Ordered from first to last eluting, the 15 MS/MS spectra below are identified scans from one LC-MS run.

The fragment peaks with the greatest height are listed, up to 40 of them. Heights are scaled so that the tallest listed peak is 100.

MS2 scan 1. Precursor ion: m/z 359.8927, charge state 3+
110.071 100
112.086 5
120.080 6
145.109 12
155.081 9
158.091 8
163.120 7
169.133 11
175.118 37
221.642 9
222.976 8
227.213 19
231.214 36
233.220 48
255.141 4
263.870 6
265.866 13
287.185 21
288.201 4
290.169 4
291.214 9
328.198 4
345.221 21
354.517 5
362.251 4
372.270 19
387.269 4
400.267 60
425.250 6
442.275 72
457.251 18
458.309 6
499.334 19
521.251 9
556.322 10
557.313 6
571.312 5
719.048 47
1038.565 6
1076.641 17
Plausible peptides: {"(+144.10)-AALVHPGLR": "almost certain, 99%"}
What each peak is: 110.071 is Imm-H | 442.275 is y4 | 400.267 is b3 | 175.118 is y1 | 345.221 is y3 | 287.185 is b2 | 499.334 is b4 | 372.270 is a3 | 145.109 is whole tag | 155.081 is int. PG | 221.642 is y4++ | 158.091 is y1-NH3 | 425.250 is y4-NH3 | 112.086 is Imm-R-NH3 | 290.169 is y5++ | 328.198 is y3-NH3 | 288.201 is y2

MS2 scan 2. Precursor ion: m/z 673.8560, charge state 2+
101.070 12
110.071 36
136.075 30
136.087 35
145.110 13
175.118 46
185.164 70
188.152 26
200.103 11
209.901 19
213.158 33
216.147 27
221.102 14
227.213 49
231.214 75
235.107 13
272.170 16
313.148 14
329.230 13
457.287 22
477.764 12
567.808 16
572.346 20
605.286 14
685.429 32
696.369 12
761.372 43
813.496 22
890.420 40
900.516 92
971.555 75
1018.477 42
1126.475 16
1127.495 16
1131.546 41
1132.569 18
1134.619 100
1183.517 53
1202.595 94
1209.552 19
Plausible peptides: {"(+144.10)-ALQEGVTEAER": "almost certain, 99%"}
What each peak is: 175.118 is y1 | 761.372 is y7 | 1018.477 is y9 | 1131.546 is y10 | 890.420 is y8 | 216.147 is b1 | 188.152 is a1 | 457.287 is b3 | 605.286 is y5 | 145.110 is whole tag | 329.230 is b2 | 101.070 is Imm-Q

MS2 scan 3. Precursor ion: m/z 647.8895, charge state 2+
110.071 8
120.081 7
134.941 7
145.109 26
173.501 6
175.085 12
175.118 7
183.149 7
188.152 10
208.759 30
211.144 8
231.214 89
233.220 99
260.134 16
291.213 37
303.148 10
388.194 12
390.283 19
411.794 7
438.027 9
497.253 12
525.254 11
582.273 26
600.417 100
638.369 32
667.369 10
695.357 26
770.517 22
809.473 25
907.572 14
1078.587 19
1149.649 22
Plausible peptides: {"(+144.10)-DQHGIPLVK(+144.10)": "almost certain, 99%"}
What each peak is: 600.417 is y4 | 291.213 is y1 | 695.357 is b5 | 145.109 is whole tag | 582.273 is b4 | 770.517 is y6 | 390.283 is y2 | 260.134 is b1 | 907.572 is y7 | 497.253 is a3 | 388.194 is b2 | 525.254 is b3 | 110.071 is Imm-H | 211.144 is int. IP | 183.149 is int. IP-CO

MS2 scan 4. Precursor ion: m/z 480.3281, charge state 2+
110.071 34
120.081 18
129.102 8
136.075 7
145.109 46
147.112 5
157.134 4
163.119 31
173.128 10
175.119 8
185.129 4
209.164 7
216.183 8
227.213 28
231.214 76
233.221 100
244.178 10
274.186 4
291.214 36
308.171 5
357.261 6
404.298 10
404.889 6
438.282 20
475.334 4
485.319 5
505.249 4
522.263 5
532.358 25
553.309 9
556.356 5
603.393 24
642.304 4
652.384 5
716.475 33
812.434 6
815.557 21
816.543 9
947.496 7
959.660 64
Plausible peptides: {"(+144.10)-VLAGALK(+144.10)": "almost certain, 99%"}
What each peak is: 145.109 is whole tag | 291.214 is y1 | 716.475 is y6 | 532.358 is y4 | 603.393 is y5 | 404.298 is y2 | 244.178 is b1 | 216.183 is a1 | 357.261 is b2 | 556.356 is b5 | 485.319 is b4 | 475.334 is y3 | 274.186 is y1-NH3

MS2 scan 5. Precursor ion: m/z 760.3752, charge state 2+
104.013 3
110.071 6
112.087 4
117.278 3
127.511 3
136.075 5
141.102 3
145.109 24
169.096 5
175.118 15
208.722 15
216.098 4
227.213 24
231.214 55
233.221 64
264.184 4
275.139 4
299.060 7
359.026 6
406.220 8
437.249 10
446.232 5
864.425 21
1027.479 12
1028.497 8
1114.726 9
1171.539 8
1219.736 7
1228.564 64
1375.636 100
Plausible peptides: {"(+144.10)-FGGSYGGGLGGAYGR": "highly likely, 90%"}
What each peak is: 1228.564 is y14 | 145.109 is whole tag | 864.425 is y10 | 175.118 is y1 | 1027.479 is y11 | 1171.539 is y13 | 406.220 is b3 | 136.075 is Imm-Y | 112.087 is Imm-R-NH3 | 264.184 is a1

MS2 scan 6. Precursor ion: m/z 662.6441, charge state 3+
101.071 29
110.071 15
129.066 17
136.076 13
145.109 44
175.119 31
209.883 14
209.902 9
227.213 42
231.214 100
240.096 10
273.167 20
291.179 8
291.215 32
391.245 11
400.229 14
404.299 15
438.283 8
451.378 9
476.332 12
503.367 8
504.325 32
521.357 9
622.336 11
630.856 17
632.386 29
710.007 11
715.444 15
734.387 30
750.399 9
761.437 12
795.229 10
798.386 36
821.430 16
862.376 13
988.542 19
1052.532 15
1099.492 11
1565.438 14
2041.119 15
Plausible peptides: {"(+144.10)-VFLQQQC(+45.99)SPM(+15.99)AM(+15.99)PQR": "highly likely, 90%"}
What each peak is: 145.109 is whole tag | 798.386 is y7-CH4SO | 504.325 is b3 | 175.119 is y1 | 632.386 is b4 | 101.071 is Imm-Q | 400.229 is y3 | 476.332 is a3 | 391.245 is b2

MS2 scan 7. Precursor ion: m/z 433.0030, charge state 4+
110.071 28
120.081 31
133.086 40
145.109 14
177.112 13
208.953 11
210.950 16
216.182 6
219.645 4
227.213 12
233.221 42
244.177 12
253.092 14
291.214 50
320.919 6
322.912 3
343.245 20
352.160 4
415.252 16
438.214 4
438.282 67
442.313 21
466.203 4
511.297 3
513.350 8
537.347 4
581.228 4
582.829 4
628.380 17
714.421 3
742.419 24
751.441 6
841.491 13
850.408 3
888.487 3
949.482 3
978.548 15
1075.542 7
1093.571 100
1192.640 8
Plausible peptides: {"(+144.10)-VVVADNVHDVVFK(+144.10)": "almost certain, 99%"}
What each peak is: 1093.571 is b9 | 438.282 is y2 | 291.214 is y1 | 120.081 is Imm-F | 110.071 is Imm-H | 742.419 is b6 | 442.313 is b3 | 343.245 is b2 | 628.380 is b5 | 978.548 is b8 | 253.092 is int. HD | 145.109 is whole tag | 841.491 is b7 | 244.177 is b1 | 1192.640 is b10 | 513.350 is b4 | 216.182 is a1 | 751.441 is y5 | 352.160 is int. VHD | 466.203 is int. DNVH | 219.645 is y2++ | 537.347 is y3 | 714.421 is a6

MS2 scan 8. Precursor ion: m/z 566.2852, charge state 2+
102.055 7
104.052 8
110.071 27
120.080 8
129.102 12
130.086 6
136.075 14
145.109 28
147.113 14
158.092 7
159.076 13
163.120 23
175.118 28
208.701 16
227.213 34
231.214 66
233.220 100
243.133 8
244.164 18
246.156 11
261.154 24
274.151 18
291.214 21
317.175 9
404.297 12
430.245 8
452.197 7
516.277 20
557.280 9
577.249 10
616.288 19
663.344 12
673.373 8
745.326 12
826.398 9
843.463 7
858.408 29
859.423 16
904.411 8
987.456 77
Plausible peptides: {"(+144.10)-ELEFYMR": "almost certain, 99%"}
What each peak is: 858.408 is y6 | 145.109 is whole tag | 175.118 is y1 | 516.277 is b3 | 616.288 is y4 | 274.151 is b1 | 136.075 is Imm-Y | 663.344 is b4 | 745.326 is y5 | 246.156 is a1 | 826.398 is b5 | 557.280 is parent-H2O++ | 120.080 is Imm-F | 104.052 is Imm-M | 102.055 is Imm-E | 452.197 is y3-NH3 | 158.092 is y1-NH3

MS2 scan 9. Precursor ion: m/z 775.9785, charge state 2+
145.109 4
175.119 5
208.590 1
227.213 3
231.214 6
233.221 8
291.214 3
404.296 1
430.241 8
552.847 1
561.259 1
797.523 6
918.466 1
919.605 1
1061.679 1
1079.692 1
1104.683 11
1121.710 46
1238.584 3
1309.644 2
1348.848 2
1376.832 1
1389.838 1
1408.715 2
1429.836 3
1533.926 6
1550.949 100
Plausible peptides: {"(+144.10)-LGDPARPLLLSVR": "highly likely, 90%"}
What each peak is: 1550.949 is parent | 1121.710 is y10 | 1104.683 is y10-NH3 | 430.241 is b3 | 797.523 is y7 | 175.119 is y1 | 145.109 is whole tag | 1348.848 is a12 | 1376.832 is b12 | 552.847 is y10-NH3++

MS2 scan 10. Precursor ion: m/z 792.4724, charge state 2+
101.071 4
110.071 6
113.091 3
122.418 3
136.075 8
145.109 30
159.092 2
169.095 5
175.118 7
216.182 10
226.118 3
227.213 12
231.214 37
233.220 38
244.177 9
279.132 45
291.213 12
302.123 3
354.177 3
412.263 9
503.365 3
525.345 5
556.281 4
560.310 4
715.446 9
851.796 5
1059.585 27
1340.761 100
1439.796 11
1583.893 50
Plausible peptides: {"(+144.10)-VPALPGC(+45.99)RPVLK(+144.10)": "highly likely, 90%"}
What each peak is: 1340.761 is y11 | 145.109 is whole tag | 1059.585 is y8 | 291.213 is y1 | 216.182 is a1 | 412.263 is b3 | 244.177 is b1 | 525.345 is b4 | 503.365 is y3

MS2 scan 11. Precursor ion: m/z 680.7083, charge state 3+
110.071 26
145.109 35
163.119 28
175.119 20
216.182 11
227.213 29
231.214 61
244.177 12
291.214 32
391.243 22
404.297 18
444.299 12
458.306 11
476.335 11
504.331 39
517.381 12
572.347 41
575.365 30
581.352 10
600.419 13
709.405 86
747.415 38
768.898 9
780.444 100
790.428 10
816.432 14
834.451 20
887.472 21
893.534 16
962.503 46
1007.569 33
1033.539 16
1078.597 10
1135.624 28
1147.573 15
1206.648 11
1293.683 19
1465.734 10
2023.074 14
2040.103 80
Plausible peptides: {"(+144.10)-VFLAGDSAGANIAHNVALR": "almost certain, 99%"}
What each peak is: 780.444 is y7 | 709.405 is y6 | 2040.103 is parent | 962.503 is b9 | 572.347 is y5 | 504.331 is b3 | 747.415 is b6 | 145.109 is whole tag | 1007.569 is y9 | 575.365 is b4 | 1135.624 is y11 | 110.071 is Imm-H | 391.243 is b2 | 887.472 is b8-H2O | 834.451 is b7 | 175.119 is y1 | 1293.683 is y13 | 1033.539 is b10 | 893.534 is y8 | 1147.573 is b11 | 816.432 is b7-H2O | 244.177 is b1 | 476.335 is a3 | 1206.648 is y12 | 458.306 is y4 | 216.182 is a1 | 1465.734 is y15 | 1078.597 is y10 | 768.898 is y16++

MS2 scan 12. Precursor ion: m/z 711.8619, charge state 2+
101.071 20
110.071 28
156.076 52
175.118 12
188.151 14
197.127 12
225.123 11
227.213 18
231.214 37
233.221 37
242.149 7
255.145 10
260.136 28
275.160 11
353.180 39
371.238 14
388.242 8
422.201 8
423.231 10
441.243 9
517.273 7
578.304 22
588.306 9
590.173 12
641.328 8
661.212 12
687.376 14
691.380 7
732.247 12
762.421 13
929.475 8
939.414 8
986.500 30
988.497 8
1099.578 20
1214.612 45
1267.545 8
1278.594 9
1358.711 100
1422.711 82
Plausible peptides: {"(+144.10)-DLGSAVWDM(+15.99)IR": "highly likely, 90%"}
What each peak is: 1422.711 is parent | 986.500 is y9-CH4SO | 260.136 is b1 | 371.238 is y3-CH4SO | 687.376 is b6 | 175.118 is y1 | 588.306 is b5 | 929.475 is y8-CH4SO | 517.273 is b4

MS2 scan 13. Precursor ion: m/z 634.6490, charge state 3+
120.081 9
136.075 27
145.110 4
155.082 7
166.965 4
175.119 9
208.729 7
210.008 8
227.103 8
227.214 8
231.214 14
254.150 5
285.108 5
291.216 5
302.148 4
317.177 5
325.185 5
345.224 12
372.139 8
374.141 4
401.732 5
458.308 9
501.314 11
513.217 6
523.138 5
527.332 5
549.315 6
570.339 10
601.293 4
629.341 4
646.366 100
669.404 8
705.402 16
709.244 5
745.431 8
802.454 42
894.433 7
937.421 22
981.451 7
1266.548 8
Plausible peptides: {"(+144.10)-TVIC(+45.99)SQDYPGFIVNR": "almost certain, 99%"}
What each peak is: 802.454 is y7 | 136.075 is Imm-Y | 937.421 is b7 | 705.402 is y6 | 345.224 is b2 | 501.314 is y4 | 120.081 is Imm-F | 175.119 is y1 | 458.308 is b3 | 401.732 is y7++ | 145.110 is whole tag | 302.148 is int. PGF

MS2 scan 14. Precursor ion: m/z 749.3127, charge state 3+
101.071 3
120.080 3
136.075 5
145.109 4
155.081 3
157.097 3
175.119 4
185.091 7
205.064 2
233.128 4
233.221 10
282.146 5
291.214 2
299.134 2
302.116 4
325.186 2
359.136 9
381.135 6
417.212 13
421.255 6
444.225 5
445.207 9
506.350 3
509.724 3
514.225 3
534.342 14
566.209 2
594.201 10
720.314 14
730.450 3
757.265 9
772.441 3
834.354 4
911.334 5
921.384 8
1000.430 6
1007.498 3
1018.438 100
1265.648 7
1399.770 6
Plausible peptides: {"(+42.01)-TGPYC(+45.99)YPGMGLPSNPLEGC(+45.99)R": "highly likely, 90%"}
What each peak is: 1018.438 is y9 | 720.314 is y6 | 921.384 is y8 | 185.091 is int. PS | 381.135 is y3 | 1000.430 is y9-H2O | 136.075 is Imm-Y | 175.119 is y1 | 834.354 is y7 | 509.724 is y9++ | 157.097 is int. PS-CO | 155.081 is int. GP | 299.134 is int. PSN | 325.186 is int. NPL

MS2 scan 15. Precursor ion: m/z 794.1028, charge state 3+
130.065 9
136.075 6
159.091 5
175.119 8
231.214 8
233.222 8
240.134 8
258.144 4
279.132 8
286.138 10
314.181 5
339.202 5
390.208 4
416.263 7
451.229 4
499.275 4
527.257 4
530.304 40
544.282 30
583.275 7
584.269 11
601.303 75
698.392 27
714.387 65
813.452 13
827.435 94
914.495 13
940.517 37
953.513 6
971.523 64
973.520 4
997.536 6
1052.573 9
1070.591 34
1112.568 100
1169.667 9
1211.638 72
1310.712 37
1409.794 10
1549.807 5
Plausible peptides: {"(+144.10)-TGINPAEIGDVVVGTVLGPGSQR": "almost certain, 99%"}
What each peak is: 1112.568 is b10 | 827.435 is b7 | 601.303 is y6 | 1211.638 is b11 | 714.387 is y7 | 971.523 is y10 | 530.304 is b4 | 1310.712 is b12 | 940.517 is b8 | 1070.591 is y11 | 544.282 is y5 | 698.392 is b6 | 914.495 is y9 | 813.452 is y8 | 584.269 is y6-NH3 | 286.138 is int. IGD | 1052.573 is y11-H2O | 1169.667 is y12 | 175.119 is y1 | 240.134 is int. VGT-H2O | 416.263 is b3 | 953.513 is y10-H2O | 997.536 is b9 | 258.144 is int. VGT | 527.257 is y5-NH3 | 390.208 is y3

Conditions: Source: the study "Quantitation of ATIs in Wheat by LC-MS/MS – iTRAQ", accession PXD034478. Species in the dataset: Triticum aestivum and Triticum turgidum subsp. durum. The sample: material: wholemeal flour (grain); extract: total extractable protein (50% 1-propanol, Tris-HCl, DTT), tryptic peptides; itraq mix: control cultivar (114, 116) and ATI-silenced line (115, 117). Digestion protease: trypsin. Which instrument? Q Exactive HF.